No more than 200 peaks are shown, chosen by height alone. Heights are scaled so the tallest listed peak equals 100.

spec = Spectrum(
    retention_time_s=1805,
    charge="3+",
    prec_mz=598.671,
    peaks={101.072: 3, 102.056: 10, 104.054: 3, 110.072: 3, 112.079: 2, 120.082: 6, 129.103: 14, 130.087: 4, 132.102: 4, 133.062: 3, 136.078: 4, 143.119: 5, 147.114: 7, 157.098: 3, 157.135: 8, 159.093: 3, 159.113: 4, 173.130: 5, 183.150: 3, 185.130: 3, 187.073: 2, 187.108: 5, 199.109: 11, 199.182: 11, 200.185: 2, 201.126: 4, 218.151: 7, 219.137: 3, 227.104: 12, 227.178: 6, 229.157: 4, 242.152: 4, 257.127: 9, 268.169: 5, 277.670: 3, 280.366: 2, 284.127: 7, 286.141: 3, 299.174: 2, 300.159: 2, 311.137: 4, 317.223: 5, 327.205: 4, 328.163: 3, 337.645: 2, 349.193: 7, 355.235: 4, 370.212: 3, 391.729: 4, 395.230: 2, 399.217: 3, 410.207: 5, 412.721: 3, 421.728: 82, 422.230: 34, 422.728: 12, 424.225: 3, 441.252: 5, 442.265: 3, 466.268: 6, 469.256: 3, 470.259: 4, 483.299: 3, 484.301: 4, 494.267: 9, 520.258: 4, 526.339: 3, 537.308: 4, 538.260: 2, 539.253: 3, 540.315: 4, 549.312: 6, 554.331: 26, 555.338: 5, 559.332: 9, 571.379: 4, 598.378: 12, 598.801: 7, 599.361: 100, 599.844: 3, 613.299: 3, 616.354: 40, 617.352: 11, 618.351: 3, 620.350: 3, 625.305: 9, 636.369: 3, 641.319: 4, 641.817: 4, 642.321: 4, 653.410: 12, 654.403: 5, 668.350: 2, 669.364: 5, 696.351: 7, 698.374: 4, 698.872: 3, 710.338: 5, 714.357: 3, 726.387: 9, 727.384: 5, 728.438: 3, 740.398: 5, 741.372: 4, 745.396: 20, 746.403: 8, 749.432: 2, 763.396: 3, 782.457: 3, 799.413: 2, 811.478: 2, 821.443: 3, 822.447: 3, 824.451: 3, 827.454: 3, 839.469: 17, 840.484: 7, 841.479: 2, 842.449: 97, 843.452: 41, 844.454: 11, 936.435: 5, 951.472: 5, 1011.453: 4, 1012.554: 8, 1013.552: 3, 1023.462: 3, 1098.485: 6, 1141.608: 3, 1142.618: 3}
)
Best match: IIQQAVEGLPEGPIMAK
How sure: 99%
Close rivals: n/a
Modifications: none
Chemical formula: C80H136N20O24S
Theoretical neutral mass: 1792.9757 Da
Explained intensity: 61%
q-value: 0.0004
Protein: NADH-quinone oxidoreductase subunit D (nuoD, A0A1M6KVT4)
Precursor neutral mass: 1792.991 Da
Stretches of unproven order: P13-I14
Peak labels: 147.114 is y1; 218.151 is y2; 349.193 is y3; 559.332 is y5; 616.354 is y6; 745.396 is y7; 842.449 is y8; 421.728 is y8^2; 1012.554 is y10; 1141.608 is y11; 227.178 is b2; 355.235 is b3; 483.299 is b4; 554.331 is b5; 653.410 is b6; 839.469 is b8; 129.103 is y1-18; 130.087 is y1-17; 201.126 is y2-17; 412.721 is y8-18^2; 466.268 is b4-17; 537.308 is b5-17; 636.369 is b6-17; 822.447 is b8-17; 199.182 is a2; 526.339 is a5; 811.478 is a8; 187.073 is internal EG; 199.109 is internal PE-28; 227.104 is internal PE; 242.152 is internal IQ; 257.127 is internal QQ; 268.169 is internal GLP; 284.127 is internal PEG; 286.141 is internal VEG; 299.174 is internal QAV; 300.159 is internal AVE; 328.163 is internal QQA; 370.212 is internal IQQ; 441.252 is internal IQQA; 494.267 is internal PEGPI; 625.305 is internal PEGPIM; 101.072 is imm Q; 102.056 is imm E; 104.054 is imm M; 200.185 is a2 M+1; 422.230 is y8^2 M+1; 555.338 is b5 M+1; 617.352 is y6 M+1; 618.351 is y6 M+2; 746.403 is y7 M+1; 843.452 is y8 M+1; 844.454 is y8 M+2; 1013.552 is y10 M+1; 1142.618 is y11 M+1

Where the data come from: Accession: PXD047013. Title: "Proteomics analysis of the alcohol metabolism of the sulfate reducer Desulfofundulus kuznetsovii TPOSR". The sample was obtained from Desulfofundulus sp. TPOSR. Recorded for this sample: strain: TPOSR (DSM 110707); genome: GCF_011393055.1; material: cells; treatment: methanol (20 mM) as electron donor; time: mid-exponential phase. Digestion was done with trypsin. The spectra come from Orbitrap Exploris 480, and fragmentation was by HCD.